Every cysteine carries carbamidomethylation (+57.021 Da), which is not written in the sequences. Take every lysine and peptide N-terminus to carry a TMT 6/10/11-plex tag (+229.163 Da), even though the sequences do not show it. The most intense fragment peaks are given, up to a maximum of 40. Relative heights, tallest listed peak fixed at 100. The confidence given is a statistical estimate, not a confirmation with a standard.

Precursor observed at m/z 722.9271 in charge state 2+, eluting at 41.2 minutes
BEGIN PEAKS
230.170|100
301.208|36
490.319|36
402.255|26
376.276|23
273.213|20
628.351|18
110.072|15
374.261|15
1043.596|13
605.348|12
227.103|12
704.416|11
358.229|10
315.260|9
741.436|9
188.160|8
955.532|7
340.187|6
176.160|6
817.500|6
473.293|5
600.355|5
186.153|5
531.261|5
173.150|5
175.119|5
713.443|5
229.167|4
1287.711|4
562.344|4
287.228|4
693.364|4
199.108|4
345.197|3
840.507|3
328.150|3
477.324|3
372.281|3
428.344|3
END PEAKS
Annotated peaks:
| m/z | ion |
|---|---|
| 376.28 | y1+ +K |
| 490.32 | y2+ +N |
| 605.35 | y3+ +D |
| 704.42 | y4+ +V |
| 817.50 | y5+ +I |
| 1043.60 | y7+ +PE |
| 301.21 | b1+ +A |
| 402.26 | b2+ +T |
| 628.35 | b4+ +PE |
| 741.44 | b5+ +I |
| 840.51 | b6+ +V |
| 955.53 | b7+ +D |
| 473.29 | y2-NH3+ |
| 273.21 | a1+ |
| 374.26 | a2+ |
| 600.36 | a4+ |
| 713.44 | a5+ |
| 199.11 | internal TP |
| 227.10 | internal PE |
| 328.15 | internal TPE |
| 340.19 | internal PEI |
| 230.17 | tag ion |
Proposed sequence: ATPEIVDNK
How sure: almost certain
Not ruled out: none
PTMs: only the fixed ones | Molecular formula: C58[13C]8H111N13[15N]2O20 | Theoretical neutral mass: 1443.8339 Da | Precursor error: +4.0 ppm | Explained intensity: 79% | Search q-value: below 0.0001 | From protein: Filamin-B (Flnb, Q80X90) | Location: 1772-1780 | Organism: Mus musculus | Precursor neutral mass: 1443.840 Da

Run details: The sample under study is from Mus musculus. Sample details: material: skeletal muscle. Enzymatic digestion was performed using trypsin. Instrument used: Q Exactive HF.